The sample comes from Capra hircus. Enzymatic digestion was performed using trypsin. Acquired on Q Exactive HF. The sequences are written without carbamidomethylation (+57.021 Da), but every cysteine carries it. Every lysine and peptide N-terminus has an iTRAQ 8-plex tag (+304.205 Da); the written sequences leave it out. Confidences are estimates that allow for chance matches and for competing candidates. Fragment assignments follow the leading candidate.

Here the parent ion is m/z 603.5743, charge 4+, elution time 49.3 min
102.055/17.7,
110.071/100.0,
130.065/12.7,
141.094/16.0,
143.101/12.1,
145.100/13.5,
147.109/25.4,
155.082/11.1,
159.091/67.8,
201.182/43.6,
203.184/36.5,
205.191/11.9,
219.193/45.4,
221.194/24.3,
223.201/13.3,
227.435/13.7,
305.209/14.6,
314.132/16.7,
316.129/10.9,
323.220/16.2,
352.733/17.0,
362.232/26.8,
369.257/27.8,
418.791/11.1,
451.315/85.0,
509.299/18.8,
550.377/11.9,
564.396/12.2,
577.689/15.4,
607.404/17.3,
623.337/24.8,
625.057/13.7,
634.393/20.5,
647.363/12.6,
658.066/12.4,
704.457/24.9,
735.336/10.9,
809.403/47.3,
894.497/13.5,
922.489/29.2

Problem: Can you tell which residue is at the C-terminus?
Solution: Lysine (K)

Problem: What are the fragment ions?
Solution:
451.315: y(1)
550.377: y(2)
607.404: y(3)
704.457: y(4)
352.733: y(4)(2+)
362.232: b(1)
509.299: b(2)
623.337: b(3)
809.403: b(5)
922.489: b(6)
894.497: a(6)
102.055: Imm-E
159.091: Imm-W
305.209: intact tag

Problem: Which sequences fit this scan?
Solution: GFNEGLWEIENNPGVK - high, 99%

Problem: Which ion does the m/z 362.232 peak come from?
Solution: mz=362.232; ion=b(1); description=the first residue (G), charge 1+